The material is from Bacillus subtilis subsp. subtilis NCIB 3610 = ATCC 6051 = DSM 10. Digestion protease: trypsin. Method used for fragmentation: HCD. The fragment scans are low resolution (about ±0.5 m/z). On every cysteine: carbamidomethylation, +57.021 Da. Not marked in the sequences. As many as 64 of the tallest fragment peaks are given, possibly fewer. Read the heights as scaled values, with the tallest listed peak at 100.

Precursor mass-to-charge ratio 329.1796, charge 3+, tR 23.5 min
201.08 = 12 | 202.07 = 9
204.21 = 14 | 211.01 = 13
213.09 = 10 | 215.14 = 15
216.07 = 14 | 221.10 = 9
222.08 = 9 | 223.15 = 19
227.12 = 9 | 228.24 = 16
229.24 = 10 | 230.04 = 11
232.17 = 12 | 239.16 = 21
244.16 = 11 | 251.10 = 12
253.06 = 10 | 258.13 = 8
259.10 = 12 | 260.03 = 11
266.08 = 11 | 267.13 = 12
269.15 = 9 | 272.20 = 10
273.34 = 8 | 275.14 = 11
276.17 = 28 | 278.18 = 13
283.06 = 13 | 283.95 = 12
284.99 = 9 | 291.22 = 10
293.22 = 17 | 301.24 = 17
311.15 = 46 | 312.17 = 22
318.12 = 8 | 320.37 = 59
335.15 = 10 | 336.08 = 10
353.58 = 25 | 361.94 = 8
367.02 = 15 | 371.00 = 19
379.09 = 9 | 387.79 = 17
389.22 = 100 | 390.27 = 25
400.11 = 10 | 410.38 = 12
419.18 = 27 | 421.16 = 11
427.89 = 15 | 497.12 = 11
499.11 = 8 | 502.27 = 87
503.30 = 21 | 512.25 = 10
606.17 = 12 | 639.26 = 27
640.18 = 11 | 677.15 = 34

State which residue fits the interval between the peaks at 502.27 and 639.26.
The interval measures 136.99 and matches histidine (H), residue mass 137.06.

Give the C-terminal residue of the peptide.
R, arginine.

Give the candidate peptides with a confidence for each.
{"MNTHILTR": "99%"}

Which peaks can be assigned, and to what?
m/z 389.22: y3+
m/z 502.27: y4+
m/z 320.37: y5++
m/z 276.17: y2+
m/z 639.26: y5+
m/z 390.27: y3+ iso1
m/z 503.30: y4+ iso1
m/z 427.89: y7++
m/z 640.18: y5+ iso1

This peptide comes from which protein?
tRNA(Met) cytidine acetate ligase (tmcAL, O34513), residues 310 to 317.

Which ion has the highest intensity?
The peak at m/z 389.22 is assigned to y3+, which represents the last 3 residues (LTR), charge 1+.

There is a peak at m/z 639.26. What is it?
m/z 639.26 is due to y5+, that is, the last 5 residues (HILTR), charge 1+.